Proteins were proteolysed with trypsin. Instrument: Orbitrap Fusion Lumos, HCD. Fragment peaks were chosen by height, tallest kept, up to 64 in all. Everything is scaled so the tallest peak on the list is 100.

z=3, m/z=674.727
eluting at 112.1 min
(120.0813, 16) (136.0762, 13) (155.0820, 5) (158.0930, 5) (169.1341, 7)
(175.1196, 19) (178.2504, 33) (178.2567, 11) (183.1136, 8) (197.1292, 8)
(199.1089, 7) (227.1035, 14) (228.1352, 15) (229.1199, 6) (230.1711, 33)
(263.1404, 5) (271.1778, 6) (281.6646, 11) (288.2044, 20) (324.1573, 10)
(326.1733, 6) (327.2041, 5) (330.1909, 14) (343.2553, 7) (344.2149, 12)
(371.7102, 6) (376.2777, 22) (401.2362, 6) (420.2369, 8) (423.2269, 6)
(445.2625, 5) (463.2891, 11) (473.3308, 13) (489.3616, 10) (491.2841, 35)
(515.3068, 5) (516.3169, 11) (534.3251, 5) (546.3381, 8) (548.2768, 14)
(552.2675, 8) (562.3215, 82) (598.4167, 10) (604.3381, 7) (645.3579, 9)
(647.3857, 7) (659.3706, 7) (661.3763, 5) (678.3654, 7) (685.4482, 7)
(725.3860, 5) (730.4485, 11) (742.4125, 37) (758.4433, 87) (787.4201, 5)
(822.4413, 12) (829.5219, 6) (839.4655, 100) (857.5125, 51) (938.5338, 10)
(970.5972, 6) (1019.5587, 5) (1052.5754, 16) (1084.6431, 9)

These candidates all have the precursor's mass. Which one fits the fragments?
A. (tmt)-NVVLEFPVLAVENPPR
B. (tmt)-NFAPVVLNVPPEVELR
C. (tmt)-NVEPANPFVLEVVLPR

B = (tmt)-NFAPVVLNVPPEVELR.

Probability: 99%
Assignments: y1 (175.1196), y2 (288.2044), y4 (516.3169), y5 (645.3579), y6 (742.4125), y6(2+) (371.7102), y7 (839.4655), y7(2+) (420.2369), y8 (938.5338), y9 (1052.5754), b1 (344.2149), b2 (491.2841), b3 (562.3215), b4 (659.3706), b5 (758.4433), b6 (857.5125), b7 (970.5972), b8 (1084.6431), y1-NH3 (158.0930), y2-NH3 (271.1778), y6-NH3 (725.3860), y7-NH3 (822.4413), a2 (463.2891), a3 (534.3251), a5 (730.4485), a6 (829.5219), internal-PV-CO (169.1341), internal-PV (197.1292), internal-PE-CO (199.1089), internal-PE (227.1035), internal-LN (228.1352), internal-EV (229.1199), internal-PPE (324.1573), internal-PEV (326.1733), internal-VLN (327.2041), internal-VPPE (423.2269), internal-PPEVE (552.2675), immonium F (120.0813), intact tag (230.1711)